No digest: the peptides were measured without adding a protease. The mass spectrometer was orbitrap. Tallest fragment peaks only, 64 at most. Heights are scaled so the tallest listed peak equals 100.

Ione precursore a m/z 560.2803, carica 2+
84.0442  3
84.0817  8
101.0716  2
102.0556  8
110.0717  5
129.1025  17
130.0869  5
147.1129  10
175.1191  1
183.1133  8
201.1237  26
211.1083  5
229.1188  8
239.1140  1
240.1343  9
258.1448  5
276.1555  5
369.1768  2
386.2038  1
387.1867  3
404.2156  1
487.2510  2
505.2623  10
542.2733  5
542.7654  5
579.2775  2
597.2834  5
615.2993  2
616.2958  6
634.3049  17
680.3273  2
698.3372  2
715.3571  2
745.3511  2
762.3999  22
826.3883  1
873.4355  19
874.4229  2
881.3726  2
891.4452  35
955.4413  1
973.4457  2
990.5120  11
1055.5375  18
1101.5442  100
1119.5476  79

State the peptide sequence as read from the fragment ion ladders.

With m/z 560.2803 and charge 2+, the precursor has a neutral mass of 1118.546 Da.

y fragments, read from the C-terminus, starting with one water and one proton (19.018):
y1 147.1129: +128.0951 = K
y2 276.1555: +129.0426 = E
y3 404.2156: +128.0601 = Q
y4 505.2623: +101.0467 = T
y5 634.3049: +129.0426 = E
y6 762.3999: +128.0950 = K
y7 891.4452: +129.0453 = E
y8 990.5120: +99.0668 = V
Spacing between the final y ion and MH+: 129.04 = E

The b series is read from the N-terminus and starts from a proton (1.007):
b2 229.1188: +228.1115 = a mass that would fit D + L/I, or E + V, or M + P
b(n) 615.2993: +386.1805 = a gap, left open
b(n) 973.4457: +358.1464 = a gap, left open
(MH+ - H2O) less the final b ion: 128.10 = K

Matched to EVEKETQEK, 1118.546 Da calc.

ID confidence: almost certain
Assignments: parent 1119.5476; y7 891.4452; a2 201.1237; y6 762.3999; y7-H2O 873.4355; y1-H2O 129.1025; y5 634.3049; y8 990.5120; y4 505.2623; y1 147.1129; K-NH3 immonium 84.0817; b2 229.1188; a1 102.0556; y5-H2O 616.2958; b2-H2O 211.1083; b5-H2O 597.2834; y2-H2O 258.1448; y1-NH3 130.0869; y2 276.1555; y3-NH3 387.1867; E-H2O immonium 84.0442; y7-NH3 874.4229; b6-H2O 698.3372; y4-H2O 487.2510; Q immonium 101.0716; b5 615.2993; b8 973.4457; b7-H2O 826.3883; y3-H2O 386.2038; b8-H2O 955.4413; y3 404.2156